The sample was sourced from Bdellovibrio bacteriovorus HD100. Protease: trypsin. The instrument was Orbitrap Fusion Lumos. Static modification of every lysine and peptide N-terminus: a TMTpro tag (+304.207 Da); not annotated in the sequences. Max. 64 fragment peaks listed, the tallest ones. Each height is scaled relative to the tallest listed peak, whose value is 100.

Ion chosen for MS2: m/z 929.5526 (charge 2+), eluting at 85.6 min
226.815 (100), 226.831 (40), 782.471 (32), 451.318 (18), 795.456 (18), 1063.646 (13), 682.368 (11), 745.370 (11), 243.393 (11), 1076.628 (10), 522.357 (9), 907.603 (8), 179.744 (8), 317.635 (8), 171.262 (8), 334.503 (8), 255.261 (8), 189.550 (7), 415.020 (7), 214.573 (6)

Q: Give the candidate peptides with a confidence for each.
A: TFELPALPYAK [firm, 99%]

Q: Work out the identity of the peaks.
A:
y4: 782.471
y1: 451.318
b4: 795.456
y7: 1063.646
b3: 682.368
b7: 1076.628
y2: 522.357

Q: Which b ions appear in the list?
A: b3, b4 and b7.

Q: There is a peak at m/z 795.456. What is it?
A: The peak at m/z 795.456 is b4: the first 4 residues (TFEL), charge 1+.